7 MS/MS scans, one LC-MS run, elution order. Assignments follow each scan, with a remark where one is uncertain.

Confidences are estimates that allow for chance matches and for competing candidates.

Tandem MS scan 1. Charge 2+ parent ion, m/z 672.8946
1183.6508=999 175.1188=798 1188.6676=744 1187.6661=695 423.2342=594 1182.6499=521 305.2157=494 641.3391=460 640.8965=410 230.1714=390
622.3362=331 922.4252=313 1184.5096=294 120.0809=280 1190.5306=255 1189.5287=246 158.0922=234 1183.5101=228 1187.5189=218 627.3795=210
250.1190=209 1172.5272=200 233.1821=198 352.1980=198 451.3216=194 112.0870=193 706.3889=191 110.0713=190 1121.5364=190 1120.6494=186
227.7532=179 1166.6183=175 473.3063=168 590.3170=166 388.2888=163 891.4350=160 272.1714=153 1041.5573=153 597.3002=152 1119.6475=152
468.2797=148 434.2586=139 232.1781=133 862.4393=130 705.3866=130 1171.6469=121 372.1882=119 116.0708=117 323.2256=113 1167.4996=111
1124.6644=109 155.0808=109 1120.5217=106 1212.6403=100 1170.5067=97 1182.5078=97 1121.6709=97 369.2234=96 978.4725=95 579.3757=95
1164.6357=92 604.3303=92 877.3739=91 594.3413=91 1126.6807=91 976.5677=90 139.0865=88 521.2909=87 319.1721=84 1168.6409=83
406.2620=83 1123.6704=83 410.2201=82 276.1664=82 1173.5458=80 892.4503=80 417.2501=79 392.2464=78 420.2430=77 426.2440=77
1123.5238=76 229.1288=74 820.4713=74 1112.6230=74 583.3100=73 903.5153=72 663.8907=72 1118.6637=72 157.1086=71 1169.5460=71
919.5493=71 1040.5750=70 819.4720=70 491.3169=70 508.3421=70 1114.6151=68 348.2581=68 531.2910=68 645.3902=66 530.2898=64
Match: unassigned

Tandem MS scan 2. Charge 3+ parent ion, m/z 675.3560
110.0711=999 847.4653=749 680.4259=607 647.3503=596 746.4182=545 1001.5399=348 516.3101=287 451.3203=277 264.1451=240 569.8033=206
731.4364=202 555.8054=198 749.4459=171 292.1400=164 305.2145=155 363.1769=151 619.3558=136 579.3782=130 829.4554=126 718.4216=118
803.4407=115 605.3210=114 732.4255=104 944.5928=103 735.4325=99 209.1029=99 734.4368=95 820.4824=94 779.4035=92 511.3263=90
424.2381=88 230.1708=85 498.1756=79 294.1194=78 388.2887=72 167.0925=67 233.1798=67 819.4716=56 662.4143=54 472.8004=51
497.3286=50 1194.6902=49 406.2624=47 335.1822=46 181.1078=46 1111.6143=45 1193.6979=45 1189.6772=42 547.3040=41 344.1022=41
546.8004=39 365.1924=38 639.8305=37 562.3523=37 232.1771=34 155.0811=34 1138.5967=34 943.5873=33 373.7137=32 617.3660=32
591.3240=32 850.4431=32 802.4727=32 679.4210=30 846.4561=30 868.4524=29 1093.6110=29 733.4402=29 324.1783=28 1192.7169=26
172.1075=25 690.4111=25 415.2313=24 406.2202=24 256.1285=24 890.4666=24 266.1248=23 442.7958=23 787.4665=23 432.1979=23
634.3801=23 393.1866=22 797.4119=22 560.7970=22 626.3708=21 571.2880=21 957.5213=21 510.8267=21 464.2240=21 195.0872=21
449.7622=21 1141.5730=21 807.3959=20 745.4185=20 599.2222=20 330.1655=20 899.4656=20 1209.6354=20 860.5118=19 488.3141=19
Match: unassigned

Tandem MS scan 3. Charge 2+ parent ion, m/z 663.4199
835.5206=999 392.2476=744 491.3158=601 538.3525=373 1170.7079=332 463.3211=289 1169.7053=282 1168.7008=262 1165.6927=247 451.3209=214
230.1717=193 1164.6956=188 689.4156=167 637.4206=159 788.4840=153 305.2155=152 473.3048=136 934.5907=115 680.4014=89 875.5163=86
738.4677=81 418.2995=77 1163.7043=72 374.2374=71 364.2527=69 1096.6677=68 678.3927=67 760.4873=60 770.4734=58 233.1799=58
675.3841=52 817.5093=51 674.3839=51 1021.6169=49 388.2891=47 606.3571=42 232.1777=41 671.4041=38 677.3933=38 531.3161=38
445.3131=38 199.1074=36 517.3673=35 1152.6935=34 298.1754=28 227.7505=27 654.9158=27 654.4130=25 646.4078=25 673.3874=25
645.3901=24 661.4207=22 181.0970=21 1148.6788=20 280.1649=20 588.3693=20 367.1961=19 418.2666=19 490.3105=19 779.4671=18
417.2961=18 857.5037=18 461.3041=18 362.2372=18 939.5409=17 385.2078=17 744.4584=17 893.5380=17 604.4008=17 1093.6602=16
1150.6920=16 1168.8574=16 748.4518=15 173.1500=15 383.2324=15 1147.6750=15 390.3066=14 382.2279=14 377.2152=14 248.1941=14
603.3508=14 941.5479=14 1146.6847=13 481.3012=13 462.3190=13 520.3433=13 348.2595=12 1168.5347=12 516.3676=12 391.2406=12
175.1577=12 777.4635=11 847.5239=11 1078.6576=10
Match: [TMTpro]-SVPTVSK[TMTpro], probable
Protein: Retinoblastoma-like protein 2 (RBL2, Q08999); Stretches of unproven order: none
Matched peaks:
181.0970: internal PT-H2O
199.1074: internal PT
280.1649: internal VPT-H2O
298.1754: internal VPT
305.2155: tag ion
364.2527: a1
385.2078: internal PTVS
392.2476: b1
418.2666: y5²⁺
451.3209: y1
463.3211: a2
473.3048: b2-H2O
491.3158: b2
520.3433: y2-H2O
538.3525: y2
588.3693: b3
637.4206: y3
654.4130: precursor-H2O²⁺
654.9158: precursor-H2O²⁺ 13C
661.4207: a4
671.4041: b4-H2O
689.4156: b4
738.4677: y4
760.4873: a5
770.4734: b5-H2O
788.4840: b5
817.5093: y5-H2O
835.5206: y5
847.5239: a6
857.5037: b6-H2O
875.5163: b6
934.5907: y6

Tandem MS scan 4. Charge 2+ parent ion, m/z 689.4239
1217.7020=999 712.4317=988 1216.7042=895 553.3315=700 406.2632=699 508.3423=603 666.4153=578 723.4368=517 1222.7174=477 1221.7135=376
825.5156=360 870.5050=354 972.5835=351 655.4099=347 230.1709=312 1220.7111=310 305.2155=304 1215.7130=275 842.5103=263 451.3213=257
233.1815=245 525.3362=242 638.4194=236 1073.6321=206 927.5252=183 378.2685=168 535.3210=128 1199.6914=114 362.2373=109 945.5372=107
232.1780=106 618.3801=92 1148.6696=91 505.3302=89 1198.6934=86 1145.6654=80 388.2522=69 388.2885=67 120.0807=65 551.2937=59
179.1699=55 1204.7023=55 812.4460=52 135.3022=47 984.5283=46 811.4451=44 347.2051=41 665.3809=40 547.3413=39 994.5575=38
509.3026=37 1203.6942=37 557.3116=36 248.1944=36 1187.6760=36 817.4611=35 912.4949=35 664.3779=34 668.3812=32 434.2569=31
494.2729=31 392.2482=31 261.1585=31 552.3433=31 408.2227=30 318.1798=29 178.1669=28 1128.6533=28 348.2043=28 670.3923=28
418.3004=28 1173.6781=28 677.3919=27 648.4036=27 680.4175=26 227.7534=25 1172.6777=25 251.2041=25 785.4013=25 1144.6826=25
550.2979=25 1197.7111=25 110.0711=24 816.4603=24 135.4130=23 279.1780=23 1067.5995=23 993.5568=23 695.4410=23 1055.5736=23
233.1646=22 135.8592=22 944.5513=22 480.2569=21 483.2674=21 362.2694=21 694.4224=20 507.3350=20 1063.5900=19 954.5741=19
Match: [TMTpro]-TVLHDGK[TMTpro], unlikely
Matched peaks:
110.0711: imm(H)
305.2155: tag ion
378.2685: a1
406.2632: b1
451.3213: y1
505.3302: b2
508.3423: y2
680.4175: precursor-H2O²⁺
842.5103: a5
870.5050: b5
927.5252: b6
954.5741: y6-H2O
972.5835: y6

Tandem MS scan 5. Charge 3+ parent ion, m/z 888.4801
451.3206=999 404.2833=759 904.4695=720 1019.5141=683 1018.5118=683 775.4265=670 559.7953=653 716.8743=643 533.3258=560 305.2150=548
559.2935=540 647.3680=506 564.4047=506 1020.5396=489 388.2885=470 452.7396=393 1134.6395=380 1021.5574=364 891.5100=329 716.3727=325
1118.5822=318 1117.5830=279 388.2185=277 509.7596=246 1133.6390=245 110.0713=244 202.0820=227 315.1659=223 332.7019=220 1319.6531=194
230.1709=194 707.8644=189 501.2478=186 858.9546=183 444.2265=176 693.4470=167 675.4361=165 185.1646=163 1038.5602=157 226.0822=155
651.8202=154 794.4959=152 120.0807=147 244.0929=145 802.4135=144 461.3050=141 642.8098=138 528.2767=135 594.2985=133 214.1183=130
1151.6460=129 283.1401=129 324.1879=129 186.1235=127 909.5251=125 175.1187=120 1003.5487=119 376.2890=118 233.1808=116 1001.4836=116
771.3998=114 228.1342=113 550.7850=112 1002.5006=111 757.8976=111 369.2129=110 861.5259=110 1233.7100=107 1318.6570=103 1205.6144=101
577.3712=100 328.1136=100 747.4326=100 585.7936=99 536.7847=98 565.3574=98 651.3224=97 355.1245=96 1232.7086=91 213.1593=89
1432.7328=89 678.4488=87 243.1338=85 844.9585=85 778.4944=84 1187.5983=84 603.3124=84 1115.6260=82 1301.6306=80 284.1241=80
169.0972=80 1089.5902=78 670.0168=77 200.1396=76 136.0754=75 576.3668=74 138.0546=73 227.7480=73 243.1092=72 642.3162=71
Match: unidentified

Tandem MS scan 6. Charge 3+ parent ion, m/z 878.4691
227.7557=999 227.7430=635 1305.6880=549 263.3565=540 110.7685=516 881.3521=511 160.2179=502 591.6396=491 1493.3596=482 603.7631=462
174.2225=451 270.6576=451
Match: not identified

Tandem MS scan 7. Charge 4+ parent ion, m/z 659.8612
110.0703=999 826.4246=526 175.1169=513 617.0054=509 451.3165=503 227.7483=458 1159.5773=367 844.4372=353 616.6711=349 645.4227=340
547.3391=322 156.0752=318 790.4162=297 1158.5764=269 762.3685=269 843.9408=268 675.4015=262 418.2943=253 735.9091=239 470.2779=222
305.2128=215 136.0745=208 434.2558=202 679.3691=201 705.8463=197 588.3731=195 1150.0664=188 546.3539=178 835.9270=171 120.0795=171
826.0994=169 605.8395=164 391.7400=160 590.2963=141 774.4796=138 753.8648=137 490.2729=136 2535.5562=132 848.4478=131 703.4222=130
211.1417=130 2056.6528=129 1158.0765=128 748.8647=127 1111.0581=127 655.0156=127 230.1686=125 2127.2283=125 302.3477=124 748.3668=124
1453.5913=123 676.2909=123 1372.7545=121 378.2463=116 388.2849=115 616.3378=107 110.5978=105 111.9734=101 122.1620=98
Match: not identified

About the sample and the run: The specimen is from Homo sapiens. The sample: material: cells. Proteins were proteolysed with trypsin. Ion dissociation was performed by HCD.